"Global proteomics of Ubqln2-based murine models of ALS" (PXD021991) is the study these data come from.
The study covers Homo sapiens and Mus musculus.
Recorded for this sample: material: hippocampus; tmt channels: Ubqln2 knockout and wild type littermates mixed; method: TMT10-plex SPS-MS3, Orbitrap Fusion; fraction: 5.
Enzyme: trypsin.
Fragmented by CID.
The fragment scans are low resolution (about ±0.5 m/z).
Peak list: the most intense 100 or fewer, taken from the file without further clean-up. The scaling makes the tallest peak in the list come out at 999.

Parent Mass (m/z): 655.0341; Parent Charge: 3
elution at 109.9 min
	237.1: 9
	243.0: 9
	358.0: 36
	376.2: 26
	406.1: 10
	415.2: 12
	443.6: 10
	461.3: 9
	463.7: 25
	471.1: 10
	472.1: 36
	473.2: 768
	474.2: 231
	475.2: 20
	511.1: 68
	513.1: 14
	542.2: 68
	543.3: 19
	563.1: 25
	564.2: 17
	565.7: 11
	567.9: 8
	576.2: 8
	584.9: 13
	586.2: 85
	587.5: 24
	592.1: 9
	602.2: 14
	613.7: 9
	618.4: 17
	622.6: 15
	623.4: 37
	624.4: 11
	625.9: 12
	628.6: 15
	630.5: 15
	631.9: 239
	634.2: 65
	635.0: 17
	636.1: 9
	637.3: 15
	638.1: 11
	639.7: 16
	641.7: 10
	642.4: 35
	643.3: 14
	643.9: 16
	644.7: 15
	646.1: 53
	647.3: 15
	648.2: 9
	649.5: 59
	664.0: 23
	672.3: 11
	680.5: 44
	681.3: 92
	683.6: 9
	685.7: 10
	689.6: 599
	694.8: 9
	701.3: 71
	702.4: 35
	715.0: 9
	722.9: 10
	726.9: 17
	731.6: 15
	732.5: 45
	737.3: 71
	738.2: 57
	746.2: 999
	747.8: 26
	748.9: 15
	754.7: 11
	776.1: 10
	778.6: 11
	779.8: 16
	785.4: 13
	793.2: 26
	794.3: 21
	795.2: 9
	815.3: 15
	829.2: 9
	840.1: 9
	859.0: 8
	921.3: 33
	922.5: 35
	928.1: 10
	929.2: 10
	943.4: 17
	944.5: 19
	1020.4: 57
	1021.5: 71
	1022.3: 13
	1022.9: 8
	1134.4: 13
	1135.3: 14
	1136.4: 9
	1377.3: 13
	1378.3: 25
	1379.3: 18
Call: [+229.1629]-GYLTEQVNQDLPK[+229.1629]
Estimated confidence: 99%
Modifications: a TMT 6/10/11-plex tag on the N-terminus and a TMT 6/10/11-plex tag on K13; Chemical formula: C82[13C]8H145N19[15N]2O27; Mass error: -1.2 ppm; Cleavages seen: 8 of 12; From protein: Phosphoenolpyruvate carboxykinase [GTP], mitochondrial (Pck2, Q8BH04); Location: 612-624; Taxon: Mus musculus; Measured neutral mass: 1962.080 Da; Order not fixed by the main ion series: G1-L3, T4-E5, N8-Q9
Fragment assignments: {"376.2": "y1", "472.1": "y6(2+)", "473.2": "y2", "474.2": "y2 M+1", "563.1": "b3", "586.2": "y3", "631.9": "b9(2+)", "680.5": "b10-18(2+)", "689.6": "b10(2+)", "701.3": "y4", "702.4": "y4 M+1", "746.2": "b11(2+)", "793.2": "b5", "921.3": "b6", "1020.4": "b7"}